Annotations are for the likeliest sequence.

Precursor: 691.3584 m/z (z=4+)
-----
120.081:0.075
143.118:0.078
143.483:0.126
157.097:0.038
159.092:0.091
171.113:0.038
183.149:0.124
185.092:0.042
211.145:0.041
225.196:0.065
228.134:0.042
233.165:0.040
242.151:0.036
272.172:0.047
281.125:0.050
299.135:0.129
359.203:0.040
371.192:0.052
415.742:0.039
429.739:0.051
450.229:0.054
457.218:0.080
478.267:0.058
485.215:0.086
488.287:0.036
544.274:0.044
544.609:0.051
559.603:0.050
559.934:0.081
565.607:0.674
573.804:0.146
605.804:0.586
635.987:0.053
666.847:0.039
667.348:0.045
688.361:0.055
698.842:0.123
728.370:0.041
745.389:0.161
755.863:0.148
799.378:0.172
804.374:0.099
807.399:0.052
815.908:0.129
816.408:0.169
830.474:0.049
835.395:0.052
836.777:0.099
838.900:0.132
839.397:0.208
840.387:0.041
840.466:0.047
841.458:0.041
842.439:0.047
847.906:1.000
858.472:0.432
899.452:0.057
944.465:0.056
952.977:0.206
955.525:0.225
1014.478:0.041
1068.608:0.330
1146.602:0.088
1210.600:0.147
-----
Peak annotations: [(272.172, "y2 +PR"), (359.203, "y3 +S"), (899.452, "y7"), (450.229, "y7++"), (1014.478, "y8 +D"), (1210.600, "y10 +PV"), (605.804, "y10++"), (698.842, "y11++ +W"), (755.863, "y12++ +N"), (799.378, "y13++ +S"), (847.906, "y14++ +P"), (565.607, "y14+++"), (952.977, "y16++ +PI"), (171.113, "b2 +GL"), (228.134, "b3 +G"), (488.287, "b5 +FL"), (745.389, "b7 +QE"), (858.472, "b8 +I"), (955.525, "b9 +P"), (1068.608, "b10 +I"), (1146.602, "y10-CH4SO"), (573.804, "y10-CH4SO++"), (666.847, "y11-CH4SO++"), (815.908, "y14-CH4SO++"), (838.900, "y14-H2O++"), (839.397, "y14-NH3++"), (944.465, "y16-NH3++"), (840.466, "b8-H2O"), (143.118, "a2"), (830.474, "a8"), (157.097, "internal PS-CO"), (183.149, "internal IP-CO"), (185.092, "internal PS"), (211.145, "internal IP"), (242.151, "internal LQ"), (281.125, "internal PSN-H2O"), (299.135, "internal PSN"), (371.192, "internal LQE"), (485.215, "internal PSNW"), (120.081, "imm F"), (159.092, "imm W"), (667.348, "y11-CH4SO++ isotope"), (816.408, "y14-CH4SO++ isotope")]
Top hit: GLGFLQEIPIPSNWPVDAM[Oxidation]KH[Carbamidomethyl]SPR
Confidence: outside chance
Close rivals: GLGFLQEIPIPSNWPVDAM[Oxidation]K[Carbamidomethyl]HSPR (outside chance)
The peaks do not settle the modification site.

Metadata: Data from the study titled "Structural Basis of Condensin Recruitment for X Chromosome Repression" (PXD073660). Sample species: Caenorhabditis elegans. The sample: treatment: BS3 cross-linking; dose: 0.5 mM BS3; extract: in-gel trypsin digest of cross-linked bands. Peptides were generated by digestion with trypsin. What were the spectra measured on? Orbitrap Ascend.